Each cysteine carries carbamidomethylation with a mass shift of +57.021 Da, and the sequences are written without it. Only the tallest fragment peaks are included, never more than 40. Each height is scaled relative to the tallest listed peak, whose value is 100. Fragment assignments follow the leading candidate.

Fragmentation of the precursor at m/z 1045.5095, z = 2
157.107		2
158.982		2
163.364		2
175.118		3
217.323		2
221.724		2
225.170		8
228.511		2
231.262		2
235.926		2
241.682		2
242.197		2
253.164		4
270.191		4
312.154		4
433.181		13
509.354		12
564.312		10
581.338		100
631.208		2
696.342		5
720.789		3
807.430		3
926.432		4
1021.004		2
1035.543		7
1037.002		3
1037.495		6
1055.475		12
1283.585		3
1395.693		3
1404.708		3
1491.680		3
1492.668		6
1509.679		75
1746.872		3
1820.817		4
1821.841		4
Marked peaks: [(175.118, "y1"), (696.342, "y5"), (926.432, "y7"), (1055.475, "y8"), (1283.585, "y10"), (1509.679, "y12"), (1820.817, "y15"), (270.191, "b2"), (581.338, "b5"), (807.430, "b7"), (1035.543, "b9"), (157.107, "y1-H2O"), (433.181, "y3-NH3"), (1491.680, "y12-H2O"), (253.164, "b2-NH3"), (564.312, "b5-NH3"), (242.197, "a2"), (1037.002, "precursor-NH3^2"), (312.154, "internal-PVD"), (1037.495, "precursor-NH3^2 M+1")]
Candidates:
1. RLPVDPEIDETEVFW[Dioxidation]GR - weak, 40%
Observed mass: 2089.004 Da

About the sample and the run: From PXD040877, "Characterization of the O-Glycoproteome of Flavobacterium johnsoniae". Species: Flavobacterium johnsoniae UW101. Proteins were subjected to digestion with trypsin. Instrument used: Orbitrap Fusion Lumos.